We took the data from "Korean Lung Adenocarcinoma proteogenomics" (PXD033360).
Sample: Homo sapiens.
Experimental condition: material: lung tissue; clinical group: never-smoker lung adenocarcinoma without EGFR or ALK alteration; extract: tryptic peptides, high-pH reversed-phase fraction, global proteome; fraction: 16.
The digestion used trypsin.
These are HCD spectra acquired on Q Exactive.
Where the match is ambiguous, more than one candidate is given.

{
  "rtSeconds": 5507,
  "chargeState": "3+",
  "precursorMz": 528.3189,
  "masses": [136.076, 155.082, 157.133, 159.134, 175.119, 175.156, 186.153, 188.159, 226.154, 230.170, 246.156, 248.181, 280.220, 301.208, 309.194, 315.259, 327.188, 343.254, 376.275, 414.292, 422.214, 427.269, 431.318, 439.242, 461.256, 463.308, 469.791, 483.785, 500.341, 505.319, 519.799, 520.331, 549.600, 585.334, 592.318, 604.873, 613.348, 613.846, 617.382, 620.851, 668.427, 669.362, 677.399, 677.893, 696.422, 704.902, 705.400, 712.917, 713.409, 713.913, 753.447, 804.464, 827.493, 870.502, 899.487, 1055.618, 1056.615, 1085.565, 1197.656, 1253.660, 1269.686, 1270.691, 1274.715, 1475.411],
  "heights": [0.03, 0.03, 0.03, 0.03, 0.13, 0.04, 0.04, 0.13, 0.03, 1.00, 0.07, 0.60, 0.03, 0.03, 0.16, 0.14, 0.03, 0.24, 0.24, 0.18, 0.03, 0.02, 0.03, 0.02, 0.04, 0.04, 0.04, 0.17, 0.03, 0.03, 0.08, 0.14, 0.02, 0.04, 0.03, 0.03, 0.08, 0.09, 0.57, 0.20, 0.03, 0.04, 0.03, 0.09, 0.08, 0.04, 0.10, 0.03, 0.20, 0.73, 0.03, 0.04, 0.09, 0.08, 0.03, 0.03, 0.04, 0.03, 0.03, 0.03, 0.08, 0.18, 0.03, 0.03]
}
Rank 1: [TMT6plex]-LANPAGGRPGSK[TMT6plex]
Probability correct: 99%
Modified residues: a TMT 6/10/11-plex tag on the N-terminus and a TMT 6/10/11-plex tag on K12
Formula: C63[13C]8H121N19[15N]2O19
Monoisotopic mass: 1581.9357 Da
Explained intensity: 50%
Bonds covered: 9 of 11
Taxon: Homo sapiens
Neutral mass: 1581.935 Da
Residues whose order the peaks leave open: P4-A5, G7-R8
Labelled peaks:
intact tag: 230.170
y4 2+: 309.194
a1: 315.259
b1: 343.254
y1: 376.275
b2: 414.292
int(PAGGR): 439.242
y2: 463.308
b8 2+: 483.785
a3: 500.341
y9-NH3 2+: 519.799
y3: 520.331
y10 2+: 585.334
y4: 617.382
y11 2+: 620.851
a5: 668.427
b5: 696.422
b6: 753.447
y7-NH3: 870.502
y9: 1055.618
y9 iso1: 1056.615